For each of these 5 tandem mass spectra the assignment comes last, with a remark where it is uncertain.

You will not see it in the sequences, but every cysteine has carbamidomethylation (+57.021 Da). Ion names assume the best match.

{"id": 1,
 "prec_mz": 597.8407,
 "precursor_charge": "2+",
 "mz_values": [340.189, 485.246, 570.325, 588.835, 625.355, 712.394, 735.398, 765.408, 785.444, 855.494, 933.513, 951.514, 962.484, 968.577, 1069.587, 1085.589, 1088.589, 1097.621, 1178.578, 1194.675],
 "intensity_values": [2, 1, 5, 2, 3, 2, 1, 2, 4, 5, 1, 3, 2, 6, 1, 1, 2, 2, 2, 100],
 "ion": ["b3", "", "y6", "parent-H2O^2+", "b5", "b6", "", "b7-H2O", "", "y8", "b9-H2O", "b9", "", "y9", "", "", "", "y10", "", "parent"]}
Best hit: PELAK[hydroxyisobutyryl]SAPAPK - 0.90
Chemical formula: C54H91N13O17; From protein: Histone H2B type 2-E (H2bc21, Q64524); Precursor neutral mass: 1193.667 Da

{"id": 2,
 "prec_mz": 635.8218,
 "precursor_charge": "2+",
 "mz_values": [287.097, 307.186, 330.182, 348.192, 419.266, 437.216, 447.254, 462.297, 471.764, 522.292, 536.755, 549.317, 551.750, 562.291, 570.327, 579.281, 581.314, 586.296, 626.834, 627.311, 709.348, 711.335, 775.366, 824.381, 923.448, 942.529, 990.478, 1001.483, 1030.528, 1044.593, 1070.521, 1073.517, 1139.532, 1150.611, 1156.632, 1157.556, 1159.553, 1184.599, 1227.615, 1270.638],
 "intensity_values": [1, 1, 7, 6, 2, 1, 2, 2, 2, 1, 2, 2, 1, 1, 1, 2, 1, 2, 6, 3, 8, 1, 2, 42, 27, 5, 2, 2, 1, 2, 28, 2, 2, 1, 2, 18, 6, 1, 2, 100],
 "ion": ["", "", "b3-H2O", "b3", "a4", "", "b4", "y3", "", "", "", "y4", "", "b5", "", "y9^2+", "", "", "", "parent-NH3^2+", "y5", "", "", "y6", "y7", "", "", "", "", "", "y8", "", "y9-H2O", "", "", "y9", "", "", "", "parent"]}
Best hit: ISFVDCSK[hydroxyisobutyryl]TK - 0.85; else other - 0.15
Chemical formula: C55H91N13O19S; From protein: Cystathionine gamma-lyase (Cth, Q8VCN5); Precursor neutral mass: 1269.629 Da

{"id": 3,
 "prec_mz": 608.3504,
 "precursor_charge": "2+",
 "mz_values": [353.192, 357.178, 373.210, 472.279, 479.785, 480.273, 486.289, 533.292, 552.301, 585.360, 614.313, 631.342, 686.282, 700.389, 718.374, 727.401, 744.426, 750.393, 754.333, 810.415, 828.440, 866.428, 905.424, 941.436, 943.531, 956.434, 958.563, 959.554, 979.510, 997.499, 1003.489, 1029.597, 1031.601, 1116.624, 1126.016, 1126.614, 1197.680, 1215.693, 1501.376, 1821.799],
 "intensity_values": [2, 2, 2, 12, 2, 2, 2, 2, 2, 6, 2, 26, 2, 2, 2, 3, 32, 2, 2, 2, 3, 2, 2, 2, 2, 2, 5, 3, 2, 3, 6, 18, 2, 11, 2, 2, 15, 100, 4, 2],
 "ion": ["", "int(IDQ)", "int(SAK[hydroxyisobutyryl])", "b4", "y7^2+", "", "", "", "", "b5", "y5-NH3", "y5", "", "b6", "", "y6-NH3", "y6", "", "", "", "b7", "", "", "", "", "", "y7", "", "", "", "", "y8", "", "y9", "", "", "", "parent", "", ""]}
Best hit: VSAK[hydroxyisobutyryl]IDQLQK - 0.90
Chemical formula: C53H94N14O18; From protein: Apolipoprotein A-IV (Apoa4, P06728); Precursor neutral mass: 1214.686 Da

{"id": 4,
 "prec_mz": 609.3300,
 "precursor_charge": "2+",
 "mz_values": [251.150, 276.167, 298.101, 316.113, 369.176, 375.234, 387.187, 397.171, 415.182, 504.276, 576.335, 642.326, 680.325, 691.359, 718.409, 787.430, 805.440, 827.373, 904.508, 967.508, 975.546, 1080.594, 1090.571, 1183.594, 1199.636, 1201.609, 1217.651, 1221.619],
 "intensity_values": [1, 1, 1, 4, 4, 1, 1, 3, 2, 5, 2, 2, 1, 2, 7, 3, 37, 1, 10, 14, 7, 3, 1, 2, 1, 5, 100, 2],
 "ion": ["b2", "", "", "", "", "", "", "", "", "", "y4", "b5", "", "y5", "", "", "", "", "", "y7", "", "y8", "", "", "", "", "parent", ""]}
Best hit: HIYIDK[hydroxyisobutyryl]NTK - 0.30; else HIYIDKNTK[hydroxyisobutyryl] - 0.10; else other - 0.60
Same sequence; the site is what is uncertain.
Precursor neutral mass: 1216.645 Da

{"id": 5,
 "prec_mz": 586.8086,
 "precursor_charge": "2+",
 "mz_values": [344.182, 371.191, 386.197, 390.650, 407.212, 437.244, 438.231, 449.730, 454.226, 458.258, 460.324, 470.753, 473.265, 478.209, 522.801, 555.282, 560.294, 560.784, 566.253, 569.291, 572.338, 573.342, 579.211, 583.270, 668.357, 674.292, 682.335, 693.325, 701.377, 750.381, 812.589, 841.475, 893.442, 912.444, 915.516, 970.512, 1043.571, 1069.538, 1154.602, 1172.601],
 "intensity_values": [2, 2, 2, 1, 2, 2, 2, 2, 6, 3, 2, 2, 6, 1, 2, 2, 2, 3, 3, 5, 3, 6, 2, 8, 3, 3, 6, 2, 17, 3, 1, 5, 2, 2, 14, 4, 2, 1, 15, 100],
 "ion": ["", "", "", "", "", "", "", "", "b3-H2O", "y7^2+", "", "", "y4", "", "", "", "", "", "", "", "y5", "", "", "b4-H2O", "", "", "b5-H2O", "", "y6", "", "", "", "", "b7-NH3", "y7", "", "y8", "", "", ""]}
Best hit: EQK[hydroxyisobutyryl]EVQTPK - 0.90
Chemical formula: C50H85N13O19; From protein: E3 ubiquitin-protein ligase HUWE1 (Huwe1, Q7TMY8); Precursor neutral mass: 1171.603 Da

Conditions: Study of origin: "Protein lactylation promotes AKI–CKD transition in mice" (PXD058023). Organism of origin: Mus musculus. For digestion, trypsin was used. Which instrument? timsTOF Pro. The peak lists were processed by MaxQuant, which moves fragments of known charge to their 1+ m/z.